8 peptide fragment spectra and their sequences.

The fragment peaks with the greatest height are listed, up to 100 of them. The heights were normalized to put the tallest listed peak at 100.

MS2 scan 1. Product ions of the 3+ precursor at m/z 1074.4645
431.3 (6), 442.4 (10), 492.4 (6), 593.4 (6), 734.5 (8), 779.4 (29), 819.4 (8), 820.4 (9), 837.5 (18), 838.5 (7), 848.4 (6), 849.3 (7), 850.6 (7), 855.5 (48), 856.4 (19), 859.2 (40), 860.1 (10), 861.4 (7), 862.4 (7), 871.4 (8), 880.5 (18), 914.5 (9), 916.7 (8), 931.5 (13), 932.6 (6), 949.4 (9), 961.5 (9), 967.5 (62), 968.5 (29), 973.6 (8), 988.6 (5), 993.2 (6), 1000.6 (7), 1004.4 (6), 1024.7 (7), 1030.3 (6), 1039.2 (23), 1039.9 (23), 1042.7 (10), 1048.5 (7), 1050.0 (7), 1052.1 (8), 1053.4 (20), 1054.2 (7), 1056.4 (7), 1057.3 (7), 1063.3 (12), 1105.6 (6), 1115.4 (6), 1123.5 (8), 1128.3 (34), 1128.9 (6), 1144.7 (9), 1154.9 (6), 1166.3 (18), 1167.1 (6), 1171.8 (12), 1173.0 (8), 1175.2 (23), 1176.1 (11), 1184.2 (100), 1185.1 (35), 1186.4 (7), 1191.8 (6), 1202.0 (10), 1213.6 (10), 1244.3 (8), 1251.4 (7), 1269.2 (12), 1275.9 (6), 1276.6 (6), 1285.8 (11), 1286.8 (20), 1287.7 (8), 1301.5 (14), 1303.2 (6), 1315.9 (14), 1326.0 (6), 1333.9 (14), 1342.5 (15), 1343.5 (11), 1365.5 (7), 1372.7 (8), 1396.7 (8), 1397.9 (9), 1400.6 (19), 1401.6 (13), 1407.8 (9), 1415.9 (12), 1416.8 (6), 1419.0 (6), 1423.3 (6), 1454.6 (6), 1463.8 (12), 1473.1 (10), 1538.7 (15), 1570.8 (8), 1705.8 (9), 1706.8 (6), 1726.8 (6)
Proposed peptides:
1. ASSFYEGLPDDDVEAEEDEGVSTGETTLMK: 90%
Neutral mass: 3220.372 Da; Residues the ladder does not order: A1-Y5, G7-L8, P9-V13, E14-E19, G20-V21, G24-E25, T27-K30
Labelled peaks: 492.4 is y4+; 593.4 is y5+; 779.4 is y7+; 837.5 is b8-H2O+; 838.5 is b8-H2O+ isotope; 855.5 is b8+; 856.4 is b8+ isotope; 862.4 is y8-H2O+; 880.5 is y8+; 967.5 is y9+; 968.5 is y9+ isotope; 1048.5 is y10-H2O+; 1050.0 is b19++; 1105.6 is y11-H2O+; 1123.5 is y11+; 1128.3 is b21++; 1171.8 is b22++; 1175.2 is y22-H2O++; 1184.2 is y22++; 1269.2 is y24++; 1333.9 is y25++; 1396.7 is b13+; 1463.8 is b28-H2O++

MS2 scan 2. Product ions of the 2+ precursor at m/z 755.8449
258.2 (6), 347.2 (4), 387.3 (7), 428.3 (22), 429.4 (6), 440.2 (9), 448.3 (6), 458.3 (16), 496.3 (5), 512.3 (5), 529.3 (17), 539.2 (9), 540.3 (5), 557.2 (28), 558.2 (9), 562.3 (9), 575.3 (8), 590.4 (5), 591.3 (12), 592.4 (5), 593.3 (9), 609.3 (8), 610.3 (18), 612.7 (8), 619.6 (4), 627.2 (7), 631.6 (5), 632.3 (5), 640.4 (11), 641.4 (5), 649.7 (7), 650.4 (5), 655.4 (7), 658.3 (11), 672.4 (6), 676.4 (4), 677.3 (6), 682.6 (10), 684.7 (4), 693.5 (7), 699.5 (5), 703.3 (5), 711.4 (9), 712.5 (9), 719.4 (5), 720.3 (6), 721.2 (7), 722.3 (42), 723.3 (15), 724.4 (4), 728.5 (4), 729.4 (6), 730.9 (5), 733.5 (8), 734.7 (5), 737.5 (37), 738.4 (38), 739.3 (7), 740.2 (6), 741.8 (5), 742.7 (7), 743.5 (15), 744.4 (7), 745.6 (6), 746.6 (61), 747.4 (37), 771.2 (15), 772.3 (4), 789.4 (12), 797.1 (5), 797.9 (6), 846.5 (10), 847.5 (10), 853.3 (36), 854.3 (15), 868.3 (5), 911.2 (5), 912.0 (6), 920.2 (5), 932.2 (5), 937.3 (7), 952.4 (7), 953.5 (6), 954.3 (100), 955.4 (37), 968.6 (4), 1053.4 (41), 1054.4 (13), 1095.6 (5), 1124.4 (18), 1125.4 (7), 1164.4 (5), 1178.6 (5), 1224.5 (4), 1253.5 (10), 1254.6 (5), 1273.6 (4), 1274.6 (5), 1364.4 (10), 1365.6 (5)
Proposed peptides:
1. TGVEAVTMC[Carbamidomethyl]NTAEK: 99%
Neutral mass: 1509.675 Da; Residues the ladder does not order: T1-V3, A12-E13
Labelled peaks: 347.2 is y3+; 387.3 is b4+; 440.2 is b5-H2O+; 448.3 is y4+; 458.3 is b5+; 529.3 is a6+; 539.2 is b6-H2O+; 557.2 is b6+; 558.2 is b6+ isotope; 562.3 is y5+; 640.4 is b7-H2O+; 641.4 is b7-H2O+ isotope; 658.3 is b7+; 722.3 is y6+; 723.3 is y6+ isotope; 746.6 is prec-H2O++; 771.2 is b8-H2O+; 772.3 is b8-H2O+ isotope; 789.4 is b8+; 853.3 is y7+; 854.3 is y7+ isotope; 937.3 is y8-NH3+; 954.3 is y8+; 955.4 is y8+ isotope; 1053.4 is y9+; 1054.4 is y9+ isotope; 1124.4 is y10+; 1125.4 is y10+ isotope; 1164.4 is b11+; 1253.5 is y11+; 1254.6 is y11+ isotope; 1364.4 is b13+; 1365.6 is b13+ isotope

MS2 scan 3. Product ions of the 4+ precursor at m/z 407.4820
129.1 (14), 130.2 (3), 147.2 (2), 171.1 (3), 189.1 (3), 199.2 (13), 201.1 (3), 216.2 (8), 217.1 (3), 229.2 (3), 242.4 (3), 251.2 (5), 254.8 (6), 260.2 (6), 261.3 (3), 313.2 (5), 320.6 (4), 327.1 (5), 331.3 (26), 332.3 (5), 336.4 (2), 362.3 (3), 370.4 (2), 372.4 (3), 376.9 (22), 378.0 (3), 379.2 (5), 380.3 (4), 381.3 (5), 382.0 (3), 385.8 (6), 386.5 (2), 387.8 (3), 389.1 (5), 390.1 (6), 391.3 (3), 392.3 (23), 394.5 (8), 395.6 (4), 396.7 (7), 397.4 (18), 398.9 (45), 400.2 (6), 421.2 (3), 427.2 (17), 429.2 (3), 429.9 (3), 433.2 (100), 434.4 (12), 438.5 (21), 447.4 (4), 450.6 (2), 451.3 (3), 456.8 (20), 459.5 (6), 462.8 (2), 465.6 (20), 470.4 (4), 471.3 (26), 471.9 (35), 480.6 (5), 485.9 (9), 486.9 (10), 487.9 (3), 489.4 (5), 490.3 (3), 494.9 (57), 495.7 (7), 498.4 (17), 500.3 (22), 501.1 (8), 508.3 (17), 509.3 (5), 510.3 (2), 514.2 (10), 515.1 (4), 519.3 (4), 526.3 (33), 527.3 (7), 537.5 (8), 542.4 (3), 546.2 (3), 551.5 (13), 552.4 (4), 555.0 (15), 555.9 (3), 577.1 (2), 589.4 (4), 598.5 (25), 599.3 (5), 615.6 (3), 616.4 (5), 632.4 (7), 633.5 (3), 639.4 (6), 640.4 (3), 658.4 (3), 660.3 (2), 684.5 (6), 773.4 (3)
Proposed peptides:
1. SKDTSLKDLLEHLK: 99%
Neutral mass: 1625.899 Da; Residues the ladder does not order: K7-D8
Labelled peaks: 129.1 is y1-H2O+; 147.2 is y1+; 199.2 is b2-NH3+ or y3++; 216.2 is b2+; 331.3 is b3+; 376.9 is y6++; 397.4 is y3+; 433.2 is y11+++; 438.5 is b8++; 456.8 is b12+++; 485.9 is b9-H2O++; 494.9 is b9++; 498.4 is y8++; 508.3 is y4-H2O+ or y13-H2O+++; 514.2 is y13+++; 519.3 is b5+; 526.3 is y4+; 527.3 is y4+ isotope; 551.5 is b10++; 555.0 is y9++; 598.5 is y10++; 632.4 is b6+; 633.5 is b6+ isotope; 639.4 is y5+; 640.4 is y5+ isotope

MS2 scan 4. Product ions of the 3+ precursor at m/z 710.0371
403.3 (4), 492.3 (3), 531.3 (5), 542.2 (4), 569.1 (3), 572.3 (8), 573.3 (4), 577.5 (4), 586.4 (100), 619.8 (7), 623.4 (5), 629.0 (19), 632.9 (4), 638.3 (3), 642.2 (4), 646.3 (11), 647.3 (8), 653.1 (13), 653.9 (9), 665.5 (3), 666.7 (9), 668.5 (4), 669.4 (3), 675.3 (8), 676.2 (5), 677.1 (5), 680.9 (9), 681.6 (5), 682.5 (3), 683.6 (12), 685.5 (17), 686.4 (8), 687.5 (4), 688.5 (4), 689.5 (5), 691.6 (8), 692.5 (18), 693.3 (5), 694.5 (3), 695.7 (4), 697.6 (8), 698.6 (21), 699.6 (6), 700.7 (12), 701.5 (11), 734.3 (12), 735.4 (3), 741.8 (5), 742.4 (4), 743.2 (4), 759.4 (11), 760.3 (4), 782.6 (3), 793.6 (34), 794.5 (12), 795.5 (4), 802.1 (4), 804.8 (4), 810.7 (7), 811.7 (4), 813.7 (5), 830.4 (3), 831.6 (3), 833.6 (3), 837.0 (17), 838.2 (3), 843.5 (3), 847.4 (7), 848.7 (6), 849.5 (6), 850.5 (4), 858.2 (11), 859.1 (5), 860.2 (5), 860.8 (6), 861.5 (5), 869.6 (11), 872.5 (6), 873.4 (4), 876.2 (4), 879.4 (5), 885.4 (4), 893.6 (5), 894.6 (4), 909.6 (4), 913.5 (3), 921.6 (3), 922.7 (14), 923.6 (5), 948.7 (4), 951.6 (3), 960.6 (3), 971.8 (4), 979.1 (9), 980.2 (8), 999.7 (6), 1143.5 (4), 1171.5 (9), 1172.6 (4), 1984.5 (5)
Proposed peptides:
1. QPLAVGGEVEYILIDQNNR: 90%
Neutral mass: 2127.089 Da; Residues the ladder does not order: Q1-A4, E8-Y11, N17-R19
Labelled peaks: 403.3 is y3+; 492.3 is b5-NH3+; 531.3 is y4+; 572.3 is b11++; 623.4 is b7+; 629.0 is b12++; 646.3 is y5+; 685.5 is b13++; 734.3 is b8-H2O+; 759.4 is y6+; 760.3 is y6+ isotope; 810.7 is y14++; 860.2 is y15++; 872.5 is y7+; 1143.5 is b11+

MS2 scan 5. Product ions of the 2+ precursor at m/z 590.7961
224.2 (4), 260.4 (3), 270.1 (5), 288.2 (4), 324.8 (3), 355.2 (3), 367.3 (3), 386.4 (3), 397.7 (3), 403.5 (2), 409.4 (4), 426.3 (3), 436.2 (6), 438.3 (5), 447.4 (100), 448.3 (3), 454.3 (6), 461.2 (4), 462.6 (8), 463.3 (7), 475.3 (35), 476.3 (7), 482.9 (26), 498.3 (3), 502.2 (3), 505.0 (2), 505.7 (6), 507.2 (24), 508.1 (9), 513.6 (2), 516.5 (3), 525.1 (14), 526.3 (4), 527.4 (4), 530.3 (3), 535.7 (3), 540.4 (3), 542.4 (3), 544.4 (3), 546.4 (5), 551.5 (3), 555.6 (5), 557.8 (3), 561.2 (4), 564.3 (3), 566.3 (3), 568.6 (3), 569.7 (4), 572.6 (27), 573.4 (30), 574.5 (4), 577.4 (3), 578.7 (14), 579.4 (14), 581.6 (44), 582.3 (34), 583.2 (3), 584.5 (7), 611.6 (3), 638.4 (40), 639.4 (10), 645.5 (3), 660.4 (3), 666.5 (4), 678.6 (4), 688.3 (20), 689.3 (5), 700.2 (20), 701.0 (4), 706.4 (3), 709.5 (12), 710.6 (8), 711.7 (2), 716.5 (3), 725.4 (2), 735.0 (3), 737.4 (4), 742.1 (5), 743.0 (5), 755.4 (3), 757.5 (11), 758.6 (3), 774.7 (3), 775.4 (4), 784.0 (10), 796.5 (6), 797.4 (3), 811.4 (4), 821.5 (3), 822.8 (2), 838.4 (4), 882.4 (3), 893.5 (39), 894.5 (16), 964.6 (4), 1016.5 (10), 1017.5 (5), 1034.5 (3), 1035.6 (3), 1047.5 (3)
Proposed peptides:
1. ESAPSAYSQIK: 99%
Species: Magallana gigas; Neutral mass: 1179.578 Da; Residues the ladder does not order: E1-S2, S8-K11
Labelled peaks: 270.1 is b3-H2O+; 288.2 is b3+; 447.4 is y8++; 454.3 is b5-H2O+; 475.3 is y4+; 476.3 is y4+ isotope; 482.9 is y9++; 525.1 is b6-H2O+; 526.3 is b6-H2O+ isotope; 581.6 is prec-H2O++; 638.4 is y5+; 639.4 is y5+ isotope; 688.3 is b7-H2O+; 689.3 is b7-H2O+ isotope; 706.4 is b7+; 709.5 is y6+; 775.4 is b8-H2O+; 796.5 is y7+; 797.4 is y7+ isotope; 893.5 is y8+; 894.5 is y8+ isotope; 964.6 is y9+; 1016.5 is b10-H2O+

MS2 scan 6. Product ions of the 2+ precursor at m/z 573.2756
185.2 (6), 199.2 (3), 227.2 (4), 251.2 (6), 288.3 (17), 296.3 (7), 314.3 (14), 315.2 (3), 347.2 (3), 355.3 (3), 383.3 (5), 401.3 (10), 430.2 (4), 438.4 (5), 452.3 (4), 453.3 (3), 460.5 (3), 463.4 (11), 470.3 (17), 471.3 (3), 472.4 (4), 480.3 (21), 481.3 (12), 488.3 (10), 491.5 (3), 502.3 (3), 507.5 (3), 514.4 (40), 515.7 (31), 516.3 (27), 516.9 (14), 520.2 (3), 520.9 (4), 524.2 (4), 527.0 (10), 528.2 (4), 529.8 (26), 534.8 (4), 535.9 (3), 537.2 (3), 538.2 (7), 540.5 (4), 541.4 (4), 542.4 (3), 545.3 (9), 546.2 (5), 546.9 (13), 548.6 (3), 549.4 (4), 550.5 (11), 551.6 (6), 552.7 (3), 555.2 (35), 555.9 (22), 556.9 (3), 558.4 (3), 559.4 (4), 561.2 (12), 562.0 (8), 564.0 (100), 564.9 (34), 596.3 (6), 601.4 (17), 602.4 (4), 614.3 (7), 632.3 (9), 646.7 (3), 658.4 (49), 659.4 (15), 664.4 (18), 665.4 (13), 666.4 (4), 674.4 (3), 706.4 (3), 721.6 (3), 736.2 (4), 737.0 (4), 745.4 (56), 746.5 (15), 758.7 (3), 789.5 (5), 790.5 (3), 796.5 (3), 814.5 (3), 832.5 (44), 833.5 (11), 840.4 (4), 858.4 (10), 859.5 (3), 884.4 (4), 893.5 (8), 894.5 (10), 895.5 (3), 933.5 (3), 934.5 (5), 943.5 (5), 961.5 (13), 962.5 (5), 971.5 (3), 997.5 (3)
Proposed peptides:
1. SPESSGSPEIR: 99%
Neutral mass: 1144.537 Da; Residues the ladder does not order: P8-E9
Labelled peaks: 185.2 is b2+; 288.3 is y2+; 314.3 is b3+; 383.3 is b4-H2O+; 401.3 is b4+; 470.3 is b5-H2O+; 471.3 is b5-H2O+ isotope; 488.3 is b5+; 514.4 is y4+; 529.8 is y10++; 545.3 is b6+; 564.0 is prec-H2O++; 601.4 is y5+; 602.4 is y5+ isotope; 614.3 is b7-H2O+; 632.3 is b7+; 658.4 is y6+; 659.4 is y6+ isotope; 745.4 is y7+; 746.5 is y7+ isotope; 814.5 is y8-H2O+; 832.5 is y8+; 833.5 is y8+ isotope; 840.4 is b9-H2O+; 858.4 is b9+; 859.5 is b9+ isotope; 961.5 is y9+; 962.5 is y9+ isotope; 971.5 is b10+

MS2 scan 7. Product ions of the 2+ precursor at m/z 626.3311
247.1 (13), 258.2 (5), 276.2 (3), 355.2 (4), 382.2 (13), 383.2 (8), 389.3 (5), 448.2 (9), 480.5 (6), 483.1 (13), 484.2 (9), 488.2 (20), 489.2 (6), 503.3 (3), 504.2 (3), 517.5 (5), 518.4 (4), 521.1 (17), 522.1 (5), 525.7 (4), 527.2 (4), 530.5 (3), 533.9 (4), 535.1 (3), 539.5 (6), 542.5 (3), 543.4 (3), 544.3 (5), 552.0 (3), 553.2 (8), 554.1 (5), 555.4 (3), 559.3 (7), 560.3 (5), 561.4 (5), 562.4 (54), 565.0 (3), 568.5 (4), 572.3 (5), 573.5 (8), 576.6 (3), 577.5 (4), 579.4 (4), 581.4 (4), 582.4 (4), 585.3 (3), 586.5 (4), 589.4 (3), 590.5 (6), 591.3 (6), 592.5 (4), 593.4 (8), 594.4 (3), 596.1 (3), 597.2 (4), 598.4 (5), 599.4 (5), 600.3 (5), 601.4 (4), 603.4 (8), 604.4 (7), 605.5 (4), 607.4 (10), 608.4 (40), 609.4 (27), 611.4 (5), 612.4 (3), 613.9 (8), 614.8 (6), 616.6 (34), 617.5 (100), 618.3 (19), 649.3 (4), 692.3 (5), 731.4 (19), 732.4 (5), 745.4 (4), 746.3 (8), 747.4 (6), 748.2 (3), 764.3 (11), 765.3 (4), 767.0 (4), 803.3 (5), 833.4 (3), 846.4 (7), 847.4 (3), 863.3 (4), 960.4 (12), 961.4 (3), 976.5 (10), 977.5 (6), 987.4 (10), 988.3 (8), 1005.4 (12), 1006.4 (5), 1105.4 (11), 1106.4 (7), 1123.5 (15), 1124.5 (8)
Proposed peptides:
1. KYNDKDVLEK: 99%
Neutral mass: 1250.648 Da; Residues the ladder does not order: N3-D4
Labelled peaks: 276.2 is y2+; 488.2 is y4+; 489.2 is y4+ isotope; 521.1 is b4+; 522.1 is b4+ isotope; 562.4 is y9++; 585.3 is y5-H2O+; 603.4 is y5+; 617.5 is prec-H2O++; 649.3 is b5+; 731.4 is y6+; 732.4 is y6+ isotope; 746.3 is b6-H2O+; 764.3 is b6+; 765.3 is b6+ isotope; 863.3 is b7+; 960.4 is y8+; 961.4 is y8+ isotope; 976.5 is b8+; 977.5 is b8+ isotope; 1105.4 is b9+; 1123.5 is y9+; 1124.5 is y9+ isotope

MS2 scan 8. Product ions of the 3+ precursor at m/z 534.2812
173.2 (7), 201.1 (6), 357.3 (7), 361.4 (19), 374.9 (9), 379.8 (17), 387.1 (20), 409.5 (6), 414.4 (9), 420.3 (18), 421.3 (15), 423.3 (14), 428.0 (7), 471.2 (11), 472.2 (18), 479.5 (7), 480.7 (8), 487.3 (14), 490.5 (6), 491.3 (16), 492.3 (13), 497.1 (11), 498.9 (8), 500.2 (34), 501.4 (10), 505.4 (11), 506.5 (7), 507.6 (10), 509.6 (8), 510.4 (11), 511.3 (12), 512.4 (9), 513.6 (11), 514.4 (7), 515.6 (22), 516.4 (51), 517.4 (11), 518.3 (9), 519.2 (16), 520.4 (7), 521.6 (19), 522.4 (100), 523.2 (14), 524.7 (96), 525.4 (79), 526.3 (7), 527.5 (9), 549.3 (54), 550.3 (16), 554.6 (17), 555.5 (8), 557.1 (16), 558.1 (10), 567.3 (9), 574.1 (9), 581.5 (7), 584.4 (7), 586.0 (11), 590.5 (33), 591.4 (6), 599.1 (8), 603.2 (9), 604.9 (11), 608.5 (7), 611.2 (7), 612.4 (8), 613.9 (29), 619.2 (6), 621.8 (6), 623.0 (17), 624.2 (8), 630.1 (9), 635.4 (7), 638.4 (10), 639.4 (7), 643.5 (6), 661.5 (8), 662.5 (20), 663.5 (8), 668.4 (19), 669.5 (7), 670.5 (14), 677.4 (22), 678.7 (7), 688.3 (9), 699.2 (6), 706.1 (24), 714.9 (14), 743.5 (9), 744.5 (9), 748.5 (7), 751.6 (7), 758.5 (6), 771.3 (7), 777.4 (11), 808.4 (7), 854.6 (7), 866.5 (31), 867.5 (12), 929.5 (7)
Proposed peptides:
1. ATAIGNLDSPSSAQLR: 90%
Species: Magallana gigas; Neutral mass: 1599.822 Da; Residues the ladder does not order: A1-T2, A3-I4, G5-L7, A13-R16
Labelled peaks: 173.2 is b2+; 357.3 is b4+; 423.3 is y8++; 480.7 is y9++; 487.3 is y4+; 511.3 is b6-NH3+; 574.1 is y5+; 623.0 is y12++; 661.5 is y6+; 714.9 is y14++; 758.5 is y7+

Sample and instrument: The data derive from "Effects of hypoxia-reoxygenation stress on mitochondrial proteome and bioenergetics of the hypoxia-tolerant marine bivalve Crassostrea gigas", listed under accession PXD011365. The sample is from Magallana gigas. The enzyme used for digestion was trypsin. Expect fragment mass errors of up to 0.5 m/z.